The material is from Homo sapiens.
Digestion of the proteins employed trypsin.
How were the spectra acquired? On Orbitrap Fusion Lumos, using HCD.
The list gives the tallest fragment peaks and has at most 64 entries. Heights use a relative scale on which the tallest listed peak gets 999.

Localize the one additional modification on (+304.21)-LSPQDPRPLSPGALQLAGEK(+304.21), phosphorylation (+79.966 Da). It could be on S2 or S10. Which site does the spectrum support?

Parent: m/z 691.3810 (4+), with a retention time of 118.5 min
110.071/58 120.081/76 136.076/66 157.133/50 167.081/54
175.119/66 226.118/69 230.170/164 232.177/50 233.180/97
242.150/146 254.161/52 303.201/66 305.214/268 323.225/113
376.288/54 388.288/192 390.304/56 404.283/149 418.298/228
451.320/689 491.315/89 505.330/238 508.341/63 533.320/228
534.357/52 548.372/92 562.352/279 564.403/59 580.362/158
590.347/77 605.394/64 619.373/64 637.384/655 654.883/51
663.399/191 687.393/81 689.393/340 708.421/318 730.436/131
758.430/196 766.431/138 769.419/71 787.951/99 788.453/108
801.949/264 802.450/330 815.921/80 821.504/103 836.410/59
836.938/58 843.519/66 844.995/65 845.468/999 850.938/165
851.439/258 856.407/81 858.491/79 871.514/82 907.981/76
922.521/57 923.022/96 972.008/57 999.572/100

The modification resides on S10; written in full, (+304.21)-LSPQDPRPLS(+79.97)PGALQLAGEK(+304.21). Placement on S10 fits b2+ at 505.330, b4+ at 730.436 and b5+ at 845.468; placement on S2 does not.

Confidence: 0.99
Peak labels:
mz,ion
845.468,b5+
451.320,y1+
637.384,y3+
689.393,b10-H3PO4++
802.450,b13-H3PO4++ iso1
708.421,y4+
562.352,y2-H2O+
305.214,whole tag
801.949,b13-H3PO4++
851.439,b13++ iso1
505.330,b2+
418.298,b1+
850.938,b13++
580.362,y2+
242.150,int. LQ
766.431,b12-H3PO4++
730.436,b4+
821.504,y5+
923.022,b15-H3PO4++ iso1
858.491,b14-H3PO4++
226.118,int. PQ
619.373,y3-H2O+
922.521,b15-H3PO4++
390.304,a1+
254.161,int. PR
654.883,b9++